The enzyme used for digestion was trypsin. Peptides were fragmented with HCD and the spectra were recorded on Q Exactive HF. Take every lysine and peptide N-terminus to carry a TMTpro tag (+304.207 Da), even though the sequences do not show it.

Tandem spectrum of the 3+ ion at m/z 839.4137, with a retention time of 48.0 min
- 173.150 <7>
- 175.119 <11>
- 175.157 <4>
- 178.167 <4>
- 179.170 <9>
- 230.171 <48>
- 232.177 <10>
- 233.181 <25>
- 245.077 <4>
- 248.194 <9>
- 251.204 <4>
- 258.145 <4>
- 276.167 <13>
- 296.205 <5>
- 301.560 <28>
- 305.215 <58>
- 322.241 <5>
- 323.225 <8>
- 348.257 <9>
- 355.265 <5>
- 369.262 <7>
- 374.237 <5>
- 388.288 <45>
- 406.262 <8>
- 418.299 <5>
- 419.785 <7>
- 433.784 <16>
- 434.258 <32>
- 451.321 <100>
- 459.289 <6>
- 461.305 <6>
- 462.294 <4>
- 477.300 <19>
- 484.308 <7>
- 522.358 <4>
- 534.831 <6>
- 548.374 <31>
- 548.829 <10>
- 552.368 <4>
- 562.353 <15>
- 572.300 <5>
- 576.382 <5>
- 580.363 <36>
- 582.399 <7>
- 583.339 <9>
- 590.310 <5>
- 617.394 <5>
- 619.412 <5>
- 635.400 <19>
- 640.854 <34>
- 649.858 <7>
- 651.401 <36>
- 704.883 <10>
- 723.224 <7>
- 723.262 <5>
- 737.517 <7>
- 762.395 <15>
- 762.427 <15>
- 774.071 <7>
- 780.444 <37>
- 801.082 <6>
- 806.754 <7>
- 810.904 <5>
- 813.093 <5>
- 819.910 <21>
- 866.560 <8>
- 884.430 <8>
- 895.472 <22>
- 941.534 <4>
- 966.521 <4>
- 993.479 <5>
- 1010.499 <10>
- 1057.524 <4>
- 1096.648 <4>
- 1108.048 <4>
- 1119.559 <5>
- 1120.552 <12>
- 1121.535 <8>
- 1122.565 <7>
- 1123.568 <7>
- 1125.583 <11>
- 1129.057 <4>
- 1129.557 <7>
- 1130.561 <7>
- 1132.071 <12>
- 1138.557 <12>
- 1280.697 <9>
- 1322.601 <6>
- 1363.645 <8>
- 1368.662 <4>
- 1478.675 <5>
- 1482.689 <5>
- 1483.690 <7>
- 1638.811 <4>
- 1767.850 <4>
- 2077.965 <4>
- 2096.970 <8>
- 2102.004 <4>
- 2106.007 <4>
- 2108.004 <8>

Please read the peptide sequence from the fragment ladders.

The 3+ precursor at m/z 839.4137 corresponds to a neutral mass of 2515.219 Da.

We read the y series from the C-terminus, starting from water plus a proton (19.018):
y1 451.321: +432.303 = K(+304.21)
y2 580.363: +129.042 = E
y3 651.401: +71.038 = A
y4 780.444: +129.043 = E
y5 895.472: +115.028 = D
y6 1010.499: +115.027 = D
y7 1138.557: +128.058 = Q
MH+ - last y ion: 1377.67 = a gap of unknown composition

b ions: N-terminus first, starting mass one proton (1.007):
b1 737.517: +736.510 = K(+304.21) with the terminal +304.21
b2 866.560: +129.043 = E
b4 1096.648: +230.088 = maybe E + T; order not shown

From b 1096.648, y 1138.557 and the neutral mass: 282.03 = a gap of unknown composition

Partial sequence: KE{230.088}{282.03}QDDEAEK.

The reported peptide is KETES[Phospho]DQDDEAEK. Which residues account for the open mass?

TE accounts for the 230.088 gap (calc. 230.090).
S[Phospho]D accounts for the 282.03 gap (calc. 282.025).
Whole peptide: calculated 2515.215 Da, measured 2515.219.

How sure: 99%
Peak labels: 245.077 int. DE; 305.215 cleaved tag; 369.262 b1²⁺; 433.784 b2²⁺; 451.321 y1; 484.308 b3²⁺; 548.829 b4²⁺; 562.353 y2-H2O; 580.363 y2; 583.339 b5-H3PO4²⁺; 640.854 b6-H3PO4²⁺; 651.401 y3; 704.883 b7-H3PO4²⁺; 737.517 b1; 762.395 b8-H3PO4²⁺; 762.427 y4-H2O; 780.444 y4; 806.754 parent-H3PO4³⁺; 819.910 b9-H3PO4²⁺; 866.560 b2; 884.430 b10-H3PO4²⁺; 895.472 y5; 993.479 y6-NH3; 1010.499 y6; 1096.648 b4; 1120.552 y7-H2O; 1121.535 y7-NH3; 1138.557 y7; 1280.697 b6-H3PO4; 1322.601 y9-H3PO4; 1638.811 b9-H3PO4; 1767.850 b10-H3PO4